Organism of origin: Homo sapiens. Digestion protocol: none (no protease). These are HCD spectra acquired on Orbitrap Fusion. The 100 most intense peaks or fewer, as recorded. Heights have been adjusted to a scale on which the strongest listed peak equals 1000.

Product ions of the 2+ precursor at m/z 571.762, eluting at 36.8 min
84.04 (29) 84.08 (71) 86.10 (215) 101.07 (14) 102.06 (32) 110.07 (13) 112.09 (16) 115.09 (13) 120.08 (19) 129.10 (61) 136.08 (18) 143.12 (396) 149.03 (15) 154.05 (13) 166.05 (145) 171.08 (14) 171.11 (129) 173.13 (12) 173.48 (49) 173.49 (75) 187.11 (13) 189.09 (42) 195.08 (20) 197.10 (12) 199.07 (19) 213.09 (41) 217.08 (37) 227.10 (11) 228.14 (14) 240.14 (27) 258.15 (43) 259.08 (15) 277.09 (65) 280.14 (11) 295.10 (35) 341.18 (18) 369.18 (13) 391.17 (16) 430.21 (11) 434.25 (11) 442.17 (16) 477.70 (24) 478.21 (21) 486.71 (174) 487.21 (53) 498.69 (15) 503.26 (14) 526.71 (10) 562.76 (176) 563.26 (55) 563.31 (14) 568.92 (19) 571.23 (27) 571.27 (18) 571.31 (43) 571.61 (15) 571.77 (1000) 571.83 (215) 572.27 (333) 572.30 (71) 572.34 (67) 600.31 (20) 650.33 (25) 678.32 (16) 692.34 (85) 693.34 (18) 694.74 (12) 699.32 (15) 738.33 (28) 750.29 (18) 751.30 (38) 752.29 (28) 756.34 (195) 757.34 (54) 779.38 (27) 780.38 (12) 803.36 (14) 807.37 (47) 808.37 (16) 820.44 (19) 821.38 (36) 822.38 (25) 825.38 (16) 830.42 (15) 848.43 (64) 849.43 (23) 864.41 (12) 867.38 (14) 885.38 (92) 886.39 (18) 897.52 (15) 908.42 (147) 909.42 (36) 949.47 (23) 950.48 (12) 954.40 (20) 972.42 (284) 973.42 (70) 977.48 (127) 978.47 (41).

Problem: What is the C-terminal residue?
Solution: It is methionine (M).

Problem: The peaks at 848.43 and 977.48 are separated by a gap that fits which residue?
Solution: The gap comes to 129.05. The residue that fits is glutamate (E), residue mass 129.04.

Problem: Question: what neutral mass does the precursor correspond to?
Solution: The calculation (m/z − 1.00728) × 2 returns 1141.509 Da.

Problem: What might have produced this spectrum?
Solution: GLSEGRTFEM(ox)
Confidence in the match: 0.99
Next best: none in contention

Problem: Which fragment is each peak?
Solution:
166.05 → y1
295.10 → y2
442.17 → y3
699.32 → y5
756.34 → y6
885.38 → y7
972.42 → y8
486.71 → y8++
171.11 → b2
258.15 → b3
600.31 → b6
848.43 → b8
977.48 → b9
277.09 → y2-H2O
692.34 → y6-CH4SO
738.33 → y6-H2O
821.38 → y7-CH4SO
867.38 → y7-H2O
908.42 → y8-CH4SO
954.40 → y8-H2O
477.70 → y8-H2O++
240.14 → b3-H2O
369.18 → b4-H2O
830.42 → b8-H2O
143.12 → a2
820.44 → a8
949.47 → a9
562.76 → prec-H2O++
571.77 → prec++
189.09 → int SE-CO
199.07 → int SE-H2O
217.08 → int SE
430.21 → int SEGR
84.04 → imm E-H2O
86.10 → imm L/I
102.06 → imm E
112.09 → imm R-NH3
120.08 → imm F
478.21 → y8-H2O++ isotope
487.21 → y8++ isotope
563.26 → prec-H2O++ isotope
572.27 → prec++ isotope
693.34 → y6-CH4SO isotope
757.34 → y6 isotope
822.38 → y7-CH4SO isotope
849.43 → b8 isotope
886.39 → y7 isotope
909.42 → y8-CH4SO isotope
950.48 → a9 isotope
973.42 → y8 isotope
978.47 → b9 isotope